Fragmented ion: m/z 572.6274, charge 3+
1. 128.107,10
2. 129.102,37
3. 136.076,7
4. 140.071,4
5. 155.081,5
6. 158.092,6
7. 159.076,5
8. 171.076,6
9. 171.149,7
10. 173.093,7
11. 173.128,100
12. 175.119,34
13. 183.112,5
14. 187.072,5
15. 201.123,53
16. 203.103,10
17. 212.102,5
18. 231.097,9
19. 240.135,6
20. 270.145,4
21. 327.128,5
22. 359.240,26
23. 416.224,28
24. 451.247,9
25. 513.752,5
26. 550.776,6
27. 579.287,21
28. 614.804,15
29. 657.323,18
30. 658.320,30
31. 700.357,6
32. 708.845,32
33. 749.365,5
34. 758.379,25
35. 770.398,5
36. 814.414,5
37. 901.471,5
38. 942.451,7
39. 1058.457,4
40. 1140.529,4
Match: SIVTSAGGPDNSRDLAR
Match confidence: very strong, 99%
Theoretical neutral mass: 1714.8598 Da
Error: +0.3 ppm
Cleavages seen: 10 of 16
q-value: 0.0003
Observed mass: 1714.860 Da
Order taken from the database: S1-I2, G8-P9, N11-D14, L15-A16
Fragment matches: y1 175.119; y3 359.240; y7^2+ 416.224; y10^2+ 550.776; y11^2+ 579.287; y12^2+ 614.804; y13^2+ 658.320; y14^2+ 708.845; y15^2+ 758.379; b2 201.123; b9 770.398; y1-NH3 158.092; y7-NH3 814.414; y9-NH3^2+ 513.752; y11-NH3 1140.529; b2-H2O 183.112; a2 173.128; internal GP 155.081; internal SA 159.076; internal GGP 212.102; internal PDN 327.128

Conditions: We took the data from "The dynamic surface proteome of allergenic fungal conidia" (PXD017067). Recorded for this sample: organism: Alternaria alternata; material: resting conidia. Enzyme used for proteolysis: trypsin. Instrument = Q Exactive.